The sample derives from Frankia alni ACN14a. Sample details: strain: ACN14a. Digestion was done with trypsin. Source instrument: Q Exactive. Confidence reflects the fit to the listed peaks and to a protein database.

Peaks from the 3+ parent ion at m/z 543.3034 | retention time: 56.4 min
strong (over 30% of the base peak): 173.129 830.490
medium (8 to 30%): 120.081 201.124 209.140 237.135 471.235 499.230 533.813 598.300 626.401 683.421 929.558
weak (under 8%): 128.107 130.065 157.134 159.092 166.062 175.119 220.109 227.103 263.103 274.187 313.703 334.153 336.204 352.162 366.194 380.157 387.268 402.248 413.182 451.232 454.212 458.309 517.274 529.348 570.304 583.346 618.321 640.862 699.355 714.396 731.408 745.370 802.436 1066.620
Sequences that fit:
  SLFDVHVFGPAALVR: 99%
PTMs: none
Chemical formula: C77H118N20O19
Explained intensity: 85%
Source protein: Short-chain oxidoreductase (FRAAL4427, Q0RHF9)
Protein's organism: Frankia alni
Observed mass: 1626.888 Da
Residues the ladder does not order: S1-L2
Fragment matches:
mz,ion
175.12,y1
274.19,y2
387.27,y3
458.31,y4
529.35,y5
626.40,y6
313.70,y6++
683.42,y7
830.49,y8
929.56,y9
1066.62,y10
533.81,y10++
583.35,y11++
640.86,y12++
714.40,y13++
201.12,b2
173.13,a2
209.14,VH-CO internal
237.14,VH internal
263.10,FD internal
336.20,VHV internal
352.16,DVH internal
451.23,DVHV internal
499.23,FDVH internal
120.08,F immonium